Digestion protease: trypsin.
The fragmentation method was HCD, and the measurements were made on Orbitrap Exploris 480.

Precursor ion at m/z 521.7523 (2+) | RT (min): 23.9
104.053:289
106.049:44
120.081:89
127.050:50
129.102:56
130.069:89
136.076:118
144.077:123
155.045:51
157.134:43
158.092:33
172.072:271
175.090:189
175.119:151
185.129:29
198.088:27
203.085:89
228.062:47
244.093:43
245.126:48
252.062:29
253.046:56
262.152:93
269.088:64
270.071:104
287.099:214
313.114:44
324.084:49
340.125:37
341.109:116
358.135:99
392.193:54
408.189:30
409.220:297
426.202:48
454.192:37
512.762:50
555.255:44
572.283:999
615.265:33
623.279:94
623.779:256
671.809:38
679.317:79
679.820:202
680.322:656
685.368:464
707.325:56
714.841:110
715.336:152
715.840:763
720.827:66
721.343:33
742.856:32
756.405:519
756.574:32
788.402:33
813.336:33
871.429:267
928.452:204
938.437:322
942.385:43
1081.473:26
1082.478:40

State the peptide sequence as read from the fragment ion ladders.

Converting the precursor at m/z 521.7523 (2+) to neutral mass gives 1041.490 Da.

y series, read from the C-terminus, beginning at water plus a proton (19.018):
y1 175.119: +156.101 = R
y2 262.152: +87.033 = S
y3 409.220: +147.068 = F
y4 572.283: +163.063 = Y
y5 685.368: +113.085 = L/I
y6 756.405: +71.037 = A
y7 871.429: +115.024 = D
y8 928.452: +57.023 = G
The whole peptide (MH+) lies 114.05 above the last y ion, matching N

We read the b series from the N-terminus, starting from a proton (1.007):
b2 172.072: +171.065 = a gap (could be G + N, in either order)
b3 287.099: +115.027 = D
b4 358.135: +71.036 = A

Result: NGDALYFSR, 1041.488 Da (calculated). The steps do not tell L from I, so the letters chosen there are not shown by the ladders.

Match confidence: firm, 99%
Peaks accounted for: imm. F = 120.081; imm. Y = 136.076; a2+ = 144.077; b2-NH3+ = 155.045; internal-AL-CO = 157.134; y1-NH3+ = 158.092; b2+ = 172.072; y1+ = 175.119; internal-AL = 185.129; internal-GDA = 244.093; y2-NH3+ = 245.126; y2+ = 262.152; b3-H2O+ = 269.088; b3-NH3+ = 270.071; b3+ = 287.099; b4-H2O+ = 340.125; b4-NH3+ = 341.109; b4+ = 358.135; y3-NH3+ = 392.193; y3+ = 409.220; b5-NH3+ = 454.192; y4-NH3+ = 555.255; y4+ = 572.283; y5+ = 685.368; y6+ = 756.405; y7+ = 871.429; y8+ = 928.452